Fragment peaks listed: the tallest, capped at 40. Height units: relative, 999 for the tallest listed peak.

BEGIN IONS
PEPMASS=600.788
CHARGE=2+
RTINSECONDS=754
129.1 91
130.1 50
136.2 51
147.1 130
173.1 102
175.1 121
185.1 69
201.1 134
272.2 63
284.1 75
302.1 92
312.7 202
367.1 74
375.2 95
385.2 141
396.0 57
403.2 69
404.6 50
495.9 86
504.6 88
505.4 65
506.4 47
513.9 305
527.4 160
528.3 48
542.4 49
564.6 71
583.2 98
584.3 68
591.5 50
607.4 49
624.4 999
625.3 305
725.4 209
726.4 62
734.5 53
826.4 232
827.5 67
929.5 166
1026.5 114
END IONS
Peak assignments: a2 at 147.1; b2 or y1 at 175.1; y6++ at 312.7; b4 at 375.2; y10++ at 513.9; y5 at 527.4; y5 isotope at 528.3; y6-NH3 at 607.4; y6 at 624.4; y6 isotope at 625.3; y7 at 725.4; y7 isotope at 726.4; y8 at 826.4; y8 isotope at 827.5; y9 or b10 at 929.5; y10 or b11 at 1026.5
Ranking:
1. SSPCTTPPSAPR: very strong
PTMs: none; Chemical formula: C49H81N15O18S; Share of listed intensity explained: 65%; Bond coverage: 5 of 11; Taxon: Mus musculus

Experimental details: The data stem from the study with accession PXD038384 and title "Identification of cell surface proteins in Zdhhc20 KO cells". Taxon: Mus musculus. Protein digestion was performed with trypsin. Mass spectrometer: Orbitrap Fusion Lumos. Fragmentation method: HCD. Low-resolution MS/MS; allow 0.5 m/z on fragment masses.